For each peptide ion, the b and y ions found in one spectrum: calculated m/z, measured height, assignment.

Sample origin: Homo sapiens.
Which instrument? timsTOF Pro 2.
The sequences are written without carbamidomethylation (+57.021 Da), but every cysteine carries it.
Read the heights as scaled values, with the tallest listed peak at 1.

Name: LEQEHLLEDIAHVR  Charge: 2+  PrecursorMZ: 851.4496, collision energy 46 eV
{411.25, 0.049} (y3)
{482.28, 0.361} (y4)
{500.24, 0.049} (b4)
{595.37, 0.394} (y5)
{637.29, 0.448} (b5)
{750.38, 0.432} (b6)
{839.44, 0.262} (y7)
{863.46, 0.339} (b7)
{952.52, 1.000} (y8)
{992.50, 0.404} (b8)
{1065.61, 0.240} (y9)
{1107.53, 0.470} (b9)
{1202.66, 0.323} (y10)
{1331.71, 0.191} (y11)

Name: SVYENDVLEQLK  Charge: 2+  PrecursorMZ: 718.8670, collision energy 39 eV
{350.17, 0.423} (b3)
{517.30, 0.563} (y4)
{630.38, 0.683} (y5)
{708.28, 0.303} (b6)
{729.45, 0.401} (y6)
{807.35, 0.451} (b7)
{844.48, 0.352} (y7)
{920.44, 0.232} (b8)
{958.52, 1.000} (y8)
{1087.56, 0.549} (y9)
{1177.54, 0.373} (b10)
{1250.63, 0.423} (y10)

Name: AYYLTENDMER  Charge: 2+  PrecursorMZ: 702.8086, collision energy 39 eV
{304.16, 0.412} (y2)
{398.17, 0.198} (b3)
{435.20, 0.456} (y3)
{550.23, 0.551} (y4)
{612.30, 0.559} (b5)
{664.27, 0.588} (y5)
{793.31, 0.676} (y6)
{894.36, 1.000} (y7)
{1007.45, 0.912} (y8)
{1170.51, 0.272} (y9)